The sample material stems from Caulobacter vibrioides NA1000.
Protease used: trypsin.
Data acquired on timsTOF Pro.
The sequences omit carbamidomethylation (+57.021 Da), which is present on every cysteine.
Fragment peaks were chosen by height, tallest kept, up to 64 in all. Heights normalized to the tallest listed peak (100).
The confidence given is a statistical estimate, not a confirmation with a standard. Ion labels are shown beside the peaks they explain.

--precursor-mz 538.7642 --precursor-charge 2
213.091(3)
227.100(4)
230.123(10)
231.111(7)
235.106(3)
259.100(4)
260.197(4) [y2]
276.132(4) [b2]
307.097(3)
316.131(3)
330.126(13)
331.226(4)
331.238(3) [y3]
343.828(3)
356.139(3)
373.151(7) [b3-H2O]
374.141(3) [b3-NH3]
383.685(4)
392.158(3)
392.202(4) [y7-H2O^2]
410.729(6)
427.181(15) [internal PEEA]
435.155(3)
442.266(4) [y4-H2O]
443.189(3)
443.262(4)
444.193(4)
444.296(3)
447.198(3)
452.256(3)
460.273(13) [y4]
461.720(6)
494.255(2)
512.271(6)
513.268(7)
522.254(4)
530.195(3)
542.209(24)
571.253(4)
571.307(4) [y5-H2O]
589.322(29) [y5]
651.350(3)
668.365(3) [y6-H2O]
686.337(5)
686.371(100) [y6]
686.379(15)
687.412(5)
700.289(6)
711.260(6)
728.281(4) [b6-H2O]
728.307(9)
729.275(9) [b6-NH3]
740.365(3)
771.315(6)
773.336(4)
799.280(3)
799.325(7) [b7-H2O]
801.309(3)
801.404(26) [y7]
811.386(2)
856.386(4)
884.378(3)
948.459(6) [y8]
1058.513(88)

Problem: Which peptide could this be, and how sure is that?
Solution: QFDPEEALK
Confidence in the match: very high, 99%

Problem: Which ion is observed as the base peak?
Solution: Peak at m/z 686.371, assigned y6: the last 6 residues (PEEALK), charge 1+.